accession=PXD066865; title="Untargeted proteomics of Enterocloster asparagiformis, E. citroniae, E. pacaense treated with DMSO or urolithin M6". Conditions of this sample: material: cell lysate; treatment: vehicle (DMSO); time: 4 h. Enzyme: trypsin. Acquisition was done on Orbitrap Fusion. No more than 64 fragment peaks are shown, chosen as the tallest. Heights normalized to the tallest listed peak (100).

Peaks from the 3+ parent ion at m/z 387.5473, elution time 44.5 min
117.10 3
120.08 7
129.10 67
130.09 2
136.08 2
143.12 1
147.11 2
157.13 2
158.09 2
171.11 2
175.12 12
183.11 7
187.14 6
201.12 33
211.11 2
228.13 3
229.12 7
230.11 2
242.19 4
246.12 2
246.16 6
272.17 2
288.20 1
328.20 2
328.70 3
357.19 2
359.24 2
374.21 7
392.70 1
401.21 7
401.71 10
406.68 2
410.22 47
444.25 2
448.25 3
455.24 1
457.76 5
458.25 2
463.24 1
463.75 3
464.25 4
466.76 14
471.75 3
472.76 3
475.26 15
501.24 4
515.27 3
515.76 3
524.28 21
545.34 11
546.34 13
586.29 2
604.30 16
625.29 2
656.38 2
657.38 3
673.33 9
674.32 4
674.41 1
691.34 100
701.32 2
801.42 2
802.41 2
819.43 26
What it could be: {"IDIKSETQAR": "very high, 99%"}
Chemical formula: C48H85N15O18 | Intensity explained: 68% | Backbone bonds with an ion: 9 of 9 | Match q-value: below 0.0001 | Measured neutral mass: 1159.620 Da | Order taken from the database: none
Ion assignments: 158.09 y1-NH3, 175.12 y1, 201.12 a2, 211.11 b2-H2O, 229.12 b2, 230.11 int TQ, 242.19 int IK, 246.16 y2, 357.19 y3-NH3, 374.21 y3, 401.21 y7-H2O++, 401.71 y7-NH3++, 410.22 y7++, 444.25 int DIKS, 457.76 y8-H2O++, 458.25 b8++, 466.76 y8++, 475.26 y4, 515.27 y9-H2O++, 515.76 y9-NH3++, 524.28 y9++, 586.29 y5-H2O, 604.30 y5, 673.33 y6-H2O, 674.32 y6-NH3, 691.34 y6, 801.42 y7-H2O, 802.41 y7-NH3, 819.43 y7